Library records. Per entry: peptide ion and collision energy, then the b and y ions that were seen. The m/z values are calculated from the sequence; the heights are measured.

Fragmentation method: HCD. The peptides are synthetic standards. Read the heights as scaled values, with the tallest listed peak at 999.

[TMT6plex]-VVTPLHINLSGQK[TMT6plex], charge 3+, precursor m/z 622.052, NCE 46
329.239|450 b1
376.276|250 y1
428.307|480 b2
438.779|130 b6 2+
504.334|60 y2
529.355|999 b3
552.342|30 b8 2+
561.356|200 y3
626.407|80 b4
648.388|320 y4
739.492|959 b5
761.472|100 y5
875.515|130 y6
988.599|50 y7
1125.658|10 y8

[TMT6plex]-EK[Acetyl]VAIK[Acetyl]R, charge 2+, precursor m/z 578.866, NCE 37
175.119|759 y1
345.224|90 y2
350.216|160 b4 2+
359.213|330 b1
458.309|100 y3
491.810|30 b6 2+
529.318|519 b2
628.387|679 b3
699.424|999 b4
798.520|450 y6
812.508|829 b5
982.613|320 b6

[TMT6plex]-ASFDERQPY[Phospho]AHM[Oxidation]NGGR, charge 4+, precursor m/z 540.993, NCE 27
275.624|10 y5 2+
289.162|20 y3
344.153|20 y6 2+
403.205|50 y4
461.531|30 y11 3+
468.243|40 b6 2+
504.545|999 y12 3+
532.272|70 b7 2+
537.910|110 b11 3+
549.713|90 y9 2+
550.240|90 y5
586.922|60 b12 3+
620.921|10 y15 3+
624.936|20 b13 3+
650.335|529 b4
737.832|50 b10 2+
779.377|10 b5
806.361|20 b11 2+

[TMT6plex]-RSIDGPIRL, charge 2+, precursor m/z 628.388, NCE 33
351.211|20 b4 2+
386.271|50 b1
473.303|10 b2
555.361|999 y5
562.841|190 b8 2+
586.387|10 b3
701.414|879 b4
758.436|10 b5
870.504|40 y8
968.573|10 b7

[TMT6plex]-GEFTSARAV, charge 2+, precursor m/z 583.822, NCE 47
118.086|200 y1
189.123|200 y2
287.192|300 b1
345.224|120 y3
416.234|999 b2
489.764|80 b7 2+
503.294|110 y5
525.282|20 b8 2+
563.303|500 b3
604.341|70 y6
664.350|310 b4
751.382|390 b5
822.419|110 b6
880.452|20 y8

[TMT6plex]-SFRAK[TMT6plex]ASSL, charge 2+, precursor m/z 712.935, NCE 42
219.134|149 y2
317.202|959 b1
464.271|540 b2
481.303|243 y7 2+
524.837|446 b5 2+
554.837|243 y8 2+
603.872|486 b7 2+
620.372|810 b3
647.388|999 b8 2+
691.409|702 b4
734.461|486 y5
805.498|661 y6
961.599|122 y7
1108.668|230 y8

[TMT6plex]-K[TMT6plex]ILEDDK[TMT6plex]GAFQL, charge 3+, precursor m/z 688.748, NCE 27
260.160|192 y2
294.218|115 b1 2+
350.760|154 b2 2+
407.229|115 y3
407.302|307 b3 2+
471.823|346 b4 2+
529.337|999 b5 2+
586.850|999 b6 2+
765.479|154 b7 2+
793.990|38 b8 2+
829.508|231 b9 2+
892.545|192 y6
903.042|384 b10 2+
967.072|38 b11 2+
1007.572|154 y7
1122.599|77 y8
1251.642|38 y9

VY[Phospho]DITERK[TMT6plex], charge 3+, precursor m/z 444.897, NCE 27
266.692|20 y2 2+
331.213|10 y3 2+
343.105|70 b2
376.276|20 y1
381.737|80 y4 2+
438.279|150 y5 2+
458.132|60 b3
495.793|430 y6 2+
617.308|999 y7 2+

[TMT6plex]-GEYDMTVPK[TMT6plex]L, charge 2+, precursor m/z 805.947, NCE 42
132.102|20 y1
287.192|140 b1
416.234|360 b2
489.360|130 y2
579.298|120 b3
586.413|999 y3
685.481|80 y4
694.325|839 b4
740.400|20 b9 2+
786.529|30 y5
825.365|300 b5
917.569|30 y6
926.413|370 b6
1025.481|110 b7
1032.596|10 y7
1324.702|10 y9

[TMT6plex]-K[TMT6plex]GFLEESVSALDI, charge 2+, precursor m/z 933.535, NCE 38
132.102|20 y1
247.129|110 y2
360.213|10 y3
581.847|529 b6 2+
587.428|70 b1
625.363|999 b7 2+
644.450|20 b2
674.897|440 b8 2+
718.414|659 b9 2+
753.932|160 b10 2+
791.518|50 b3
810.474|30 b11 2+
867.988|130 b12 2+
904.602|40 b4
1033.645|50 b5
1162.687|60 b6
1249.719|80 b7
1348.788|20 b8
1435.820|20 b9

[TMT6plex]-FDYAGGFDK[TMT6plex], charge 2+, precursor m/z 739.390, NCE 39
376.276|789 y1
377.239|200 b1
491.303|120 y2
492.266|999 b2
638.371|60 y3
655.329|260 b3
695.393|80 y4
726.366|160 b4
752.414|210 y5
783.387|70 b5
823.451|130 y6
840.409|90 b6
986.514|140 y7
1101.541|50 y8
1102.504|140 b8

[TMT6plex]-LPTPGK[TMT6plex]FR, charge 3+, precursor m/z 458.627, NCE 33
175.119|240 y1
322.187|20 y2
343.254|619 b1
417.263|220 y5 2+
440.307|10 b2
467.787|30 y6 2+
516.314|999 y7 2+
526.847|180 b6 2+
541.355|170 b3
600.381|130 b7 2+
833.519|50 y5
1031.620|30 y7

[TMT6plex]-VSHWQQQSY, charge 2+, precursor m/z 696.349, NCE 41
182.081|100 y1
269.113|50 y2
329.239|190 b1
370.208|150 b4 2+
416.271|450 b2
434.237|200 b5 2+
498.267|70 b6 2+
553.330|999 b3
739.409|150 b4
867.467|80 b5
995.526|10 b6

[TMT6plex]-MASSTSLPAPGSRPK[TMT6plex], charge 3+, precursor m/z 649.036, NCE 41
237.168|20 y2 2+
358.734|20 y4 2+
361.211|539 b1
376.276|160 y1
387.245|10 y5 2+
432.248|350 b2
435.772|350 y6 2+
471.290|50 y7 2+
473.328|939 y2
519.280|330 b3
519.817|579 y8 2+
576.359|60 y9 2+
606.312|320 b4
619.875|40 y10 2+
629.430|20 y3
670.398|40 y11 2+
707.360|390 b5
713.914|30 y12 2+
736.890|60 b13 2+
757.430|70 y13 2+
773.483|60 y5
785.416|10 b14 2+
792.949|80 y14 2+
794.392|799 b6
870.536|470 y6
907.476|280 b7
941.573|160 y7
1004.528|30 b8
1038.626|999 y8
1075.566|60 b9
1151.710|70 y9
1238.742|90 y10
1339.790|50 y11
1426.822|40 y12
1513.854|30 y13
1584.891|20 y14